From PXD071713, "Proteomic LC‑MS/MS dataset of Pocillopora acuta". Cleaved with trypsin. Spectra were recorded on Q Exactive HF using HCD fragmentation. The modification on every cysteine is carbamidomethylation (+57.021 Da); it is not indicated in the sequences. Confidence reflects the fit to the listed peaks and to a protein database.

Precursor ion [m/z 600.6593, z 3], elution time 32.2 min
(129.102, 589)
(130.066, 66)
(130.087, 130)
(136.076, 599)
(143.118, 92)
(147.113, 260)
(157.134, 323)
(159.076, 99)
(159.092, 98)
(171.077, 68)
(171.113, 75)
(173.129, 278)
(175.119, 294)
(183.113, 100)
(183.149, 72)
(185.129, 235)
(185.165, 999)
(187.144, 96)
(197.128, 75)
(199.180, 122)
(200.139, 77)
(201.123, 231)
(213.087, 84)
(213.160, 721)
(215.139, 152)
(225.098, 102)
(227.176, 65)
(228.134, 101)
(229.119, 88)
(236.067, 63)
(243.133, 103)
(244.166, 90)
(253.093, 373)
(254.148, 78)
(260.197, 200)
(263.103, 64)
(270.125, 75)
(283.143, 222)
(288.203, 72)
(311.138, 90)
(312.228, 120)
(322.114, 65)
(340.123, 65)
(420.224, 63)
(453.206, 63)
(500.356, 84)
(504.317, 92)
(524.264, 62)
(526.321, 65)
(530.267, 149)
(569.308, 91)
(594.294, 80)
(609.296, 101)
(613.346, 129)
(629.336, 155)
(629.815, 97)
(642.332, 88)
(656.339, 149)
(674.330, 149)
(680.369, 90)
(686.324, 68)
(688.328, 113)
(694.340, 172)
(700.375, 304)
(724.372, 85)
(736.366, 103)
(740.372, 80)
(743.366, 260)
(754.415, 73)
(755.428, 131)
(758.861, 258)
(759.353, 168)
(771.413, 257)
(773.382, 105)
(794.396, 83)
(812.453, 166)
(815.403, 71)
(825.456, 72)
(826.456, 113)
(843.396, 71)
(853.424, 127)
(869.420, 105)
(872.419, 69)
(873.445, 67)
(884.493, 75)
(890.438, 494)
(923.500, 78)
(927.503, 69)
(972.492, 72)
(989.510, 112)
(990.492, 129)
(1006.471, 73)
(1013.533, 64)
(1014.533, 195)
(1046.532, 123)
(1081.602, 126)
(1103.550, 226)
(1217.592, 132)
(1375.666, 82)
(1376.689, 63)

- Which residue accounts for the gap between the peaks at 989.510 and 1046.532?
  The match is glycine (G): gap 57.022, residue mass 57.021.

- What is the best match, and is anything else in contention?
  * VIVLSANGGVFSSGHDLK (very strong, 99%)

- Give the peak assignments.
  {"y1": 147.113, "y2": 260.197, "y5": 569.308, "y6": 656.339, "y7": 743.366, "y8": 890.438, "y9": 989.510, "y10": 1046.532, "y11": 1103.550, "y12": 1217.592, "y12^2": 609.296, "y14": 1375.666, "y14^2": 688.328, "y16^2": 794.396, "b2": 213.160, "b3": 312.228, "y1-H2O": 129.102, "y1-NH3": 130.087, "y8-H2O": 872.419, "y9-NH3": 972.492, "y15-NH3^2": 736.366, "a2": 185.165}

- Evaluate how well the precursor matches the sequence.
  Theory gives m/z 600.6599; the error is then -0.9 ppm.

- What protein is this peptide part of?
  Enoyl-CoA hydratase domain-containing protein 3, mitochondrial (pdam_00002651, A0A3M6U385, Pocillopora damicornis), residues 77 to 94; number of other genes with the same peptide: 1.

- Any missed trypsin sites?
  The peptide contains none.